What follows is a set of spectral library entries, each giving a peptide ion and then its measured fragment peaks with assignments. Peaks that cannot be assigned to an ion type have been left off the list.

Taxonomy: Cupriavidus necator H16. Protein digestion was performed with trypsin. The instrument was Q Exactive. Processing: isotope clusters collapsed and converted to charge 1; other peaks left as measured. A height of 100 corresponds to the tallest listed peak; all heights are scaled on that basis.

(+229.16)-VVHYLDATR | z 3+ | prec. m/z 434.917
{110.072, 100} "imm H";{112.088, 8} "imm R-NH3";{136.077, 87} "imm Y";{158.093, 9} "y(1)-NH3";{175.120, 29} "y(1)";{229.120, 3} "internal LD";{230.172, 29} "cleaved tag";{259.141, 7} "y(2)-NH3";
{301.245, 11} "a(1)";{329.240, 36} "b(1)";{347.205, 29} "y(3)";{400.314, 7} "a(2)";{428.309, 67} "b(2)";{462.232, 21} "y(4)";{537.374, 8} "a(3)";{565.368, 45} "b(3)";
{575.317, 22} "y(5)";{700.438, 3} "a(4)";{728.431, 4} "b(4)";{738.379, 15} "y(6)";{875.438, 3} "y(7)"
Assignment confidence: 99%

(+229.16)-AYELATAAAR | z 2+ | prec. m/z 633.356
{102.056, 4} "imm E";{112.088, 8} "imm R-NH3";{136.077, 7} "imm Y";{158.093, 13} "y(1)-NH3";{175.120, 47} "y(1)";{229.131, 5} "y(2)-NH3";{230.172, 54} "cleaved tag";{273.214, 9} "a(1)";
{300.169, 3} "y(3)-NH3";{301.209, 11} "b(1)";{464.272, 3} "b(2)";{560.317, 3} "y(6)";{593.316, 10} "b(3)";{673.404, 5} "y(7)";{706.400, 9} "b(4)";{777.438, 8} "b(5)";
{802.441, 2} "y(8)";{860.476, 9} "b(6)-H2O";{878.484, 5} "b(6)";{931.515, 6} "b(7)-H2O";{949.529, 3} "b(7)";{965.510, 8} "y(9)";{1020.568, 3} "b(8)";{1265.717, 100} "p"
Assignment confidence: 99%

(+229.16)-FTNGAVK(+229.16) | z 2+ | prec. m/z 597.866
{230.172, 30} "cleaved tag";{349.246, 6} "a(1)";{376.278, 12} "y(1)";{377.241, 8} "b(1)";{450.293, 1} "a(2)";{475.346, 5} "y(2)";{478.288, 4} "b(2)";{546.383, 2} "y(3)";
{588.864, 2} "p-H2O++";{592.332, 3} "b(3)";{603.405, 5} "y(4)";{649.353, 4} "b(4)";{692.395, 3} "a(5)";{717.448, 4} "y(5)";{720.390, 8} "b(5)";{818.496, 7} "y(6)";
{1194.730, 100} "p"
Assignment confidence: 99%

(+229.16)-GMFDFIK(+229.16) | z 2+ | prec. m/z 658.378
{104.054, 3} "imm M";{120.081, 29} "imm F";{230.171, 52} "cleaved tag";{259.198, 3} "a(1)";{287.193, 8} "b(1)";{376.277, 33} "y(1)";{390.238, 6} "a(2)";{418.234, 7} "b(2)";
{489.362, 8} "y(2)";{537.306, 2} "a(3)";{565.300, 3} "b(3)";{636.430, 19} "y(3)";{680.328, 33} "b(4)";{751.458, 3} "y(4)";{799.400, 3} "a(5)";{827.397, 13} "b(5)";
{898.525, 3} "y(5)";{912.486, 2} "a(6)";{940.479, 6} "b(6)";{1029.561, 3} "y(6)";{1315.750, 100} "p"
Assignment confidence: 99%